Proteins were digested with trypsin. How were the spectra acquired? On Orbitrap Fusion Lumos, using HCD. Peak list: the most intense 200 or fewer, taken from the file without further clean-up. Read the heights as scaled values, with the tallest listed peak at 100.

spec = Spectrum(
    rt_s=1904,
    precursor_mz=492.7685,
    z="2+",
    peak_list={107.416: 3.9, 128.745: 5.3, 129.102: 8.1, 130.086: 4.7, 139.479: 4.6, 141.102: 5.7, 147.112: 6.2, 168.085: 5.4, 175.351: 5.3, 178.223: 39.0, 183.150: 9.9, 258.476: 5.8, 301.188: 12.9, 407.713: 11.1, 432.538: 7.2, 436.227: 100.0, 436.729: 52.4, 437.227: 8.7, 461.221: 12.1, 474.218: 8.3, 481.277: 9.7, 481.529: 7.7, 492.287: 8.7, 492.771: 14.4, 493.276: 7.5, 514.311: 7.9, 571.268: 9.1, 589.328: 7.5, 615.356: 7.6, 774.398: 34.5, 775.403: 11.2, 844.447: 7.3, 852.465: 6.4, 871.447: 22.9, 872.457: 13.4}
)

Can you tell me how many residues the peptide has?
A total of 8 residues.

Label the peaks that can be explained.
y1 147.112; y3 301.188; y4 461.221; y6 774.398; y7 871.447; y7++ 436.227; y1-H2O 129.102; y1-NH3 130.086; a2 183.150; precursor++ 492.771; internal PAK(+114.04)C(+57.02) 571.268; y7++ 13C 436.729; y7++ 13C2 437.227; precursor++ 13C 493.276; y6 13C 775.403; y7 13C 872.457

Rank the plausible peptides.
LPAK(+114.04)C(+57.02)PGK [99%]